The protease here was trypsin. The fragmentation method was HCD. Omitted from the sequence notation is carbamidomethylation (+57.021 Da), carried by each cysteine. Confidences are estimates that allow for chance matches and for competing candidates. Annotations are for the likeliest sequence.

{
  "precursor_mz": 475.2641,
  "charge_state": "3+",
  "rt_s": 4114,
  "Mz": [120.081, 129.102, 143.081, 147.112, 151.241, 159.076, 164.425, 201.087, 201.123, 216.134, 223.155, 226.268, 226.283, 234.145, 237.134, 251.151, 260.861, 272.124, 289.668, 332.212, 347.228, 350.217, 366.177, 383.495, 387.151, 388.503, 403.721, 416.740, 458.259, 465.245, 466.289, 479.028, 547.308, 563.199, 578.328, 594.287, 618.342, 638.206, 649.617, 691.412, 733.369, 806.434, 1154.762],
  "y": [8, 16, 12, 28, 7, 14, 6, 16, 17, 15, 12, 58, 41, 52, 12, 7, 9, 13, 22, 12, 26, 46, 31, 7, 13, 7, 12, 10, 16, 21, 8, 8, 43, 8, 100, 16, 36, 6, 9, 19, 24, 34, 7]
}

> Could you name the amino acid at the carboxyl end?
Lysine, i.e. K.

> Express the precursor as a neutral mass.
1422.770 Da, which is the difference m/z − 1.00728 multiplied by 3.

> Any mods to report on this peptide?
None.

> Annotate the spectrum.
129.102 is y(1)-H2O, 143.081 is internal-AA, 147.112 is y(1), 201.087 is internal-AE, 201.123 is internal-IS, 216.134 is y(2)-H2O, 223.155 is internal-HI-CO, 234.145 is y(2), 237.134 is internal-VH, 251.151 is internal-HI, 272.124 is internal-AAE, 289.668 is b(5)++, 332.212 is b(3)-H2O, 347.228 is y(3), 350.217 is b(3), 366.177 is internal-HID, 387.151 is internal-DAAE, 403.721 is b(7)++, 458.259 is y(4)-H2O, 465.245 is internal-VHID, 547.308 is y(5), 578.328 is b(5), 618.342 is y(6), 691.412 is b(6), 733.369 is y(7), 806.434 is b(7)

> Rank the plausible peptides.
1) IVHIDIDAAEISK, high, 99%

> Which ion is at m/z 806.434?
At m/z 806.434: b(7), corresponding to the first 7 residues (IVHIDID), charge 1+.

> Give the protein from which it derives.
Acetolactate synthase (ALS, O49229, Chlamydomonas reinhardtii), residues 392 to 404; it is shared, with other genes numbering 1.